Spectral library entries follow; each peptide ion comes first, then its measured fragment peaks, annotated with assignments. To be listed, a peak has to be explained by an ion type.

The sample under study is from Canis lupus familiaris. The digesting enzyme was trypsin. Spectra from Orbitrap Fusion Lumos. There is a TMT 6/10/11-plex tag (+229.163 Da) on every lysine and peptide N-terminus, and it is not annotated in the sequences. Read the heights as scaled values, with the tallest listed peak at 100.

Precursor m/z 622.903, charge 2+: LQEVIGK
230.170 100 whole tag
315.260 16 a1
343.255 43 b1
376.277 38 y1
433.298 39 y2
471.314 29 b2
546.383 40 y3
572.362 14 a3
600.358 48 b3
645.452 20 y4
671.431 8 a4
699.426 31 b4
756.481 8 y5-18
774.495 15 y5
812.510 25 b5
869.533 9 b6
885.530 12 y6-17
902.554 33 y6
Confidence: very high, 99%

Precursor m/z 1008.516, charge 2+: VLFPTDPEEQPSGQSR
175.119 8 y1
230.170 65 whole tag
301.244 39 a1
329.238 71 b1
370.171 9 int QPSG
414.328 7 a2
442.323 57 b2
561.397 12 a3
589.392 27 b3
614.288 7 y6-17
631.319 8 y6
759.374 7 y7
888.415 8 y8
902.517 20 b6
1097.492 10 y10-17
1114.514 100 y10
1427.640 15 y13
Confidence: very high, 99%

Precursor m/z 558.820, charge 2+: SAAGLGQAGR
112.087 6 immonium R-17
158.092 25 y1-17
175.118 32 y1
230.170 100 whole tag
232.140 9 y2
286.150 19 y3-17
289.207 14 a1
301.179 23 y6^2
303.178 10 y3
317.202 27 b1
356.194 10 int GLGQ
360.243 17 a2
370.229 7 b2-18
388.239 25 b2
431.284 10 a3
459.277 34 b3
549.814 12 p-18^2
658.363 33 y7
729.401 28 y8
800.439 42 y9
814.462 39 b7
885.495 11 b8
Confidence: very high, 99%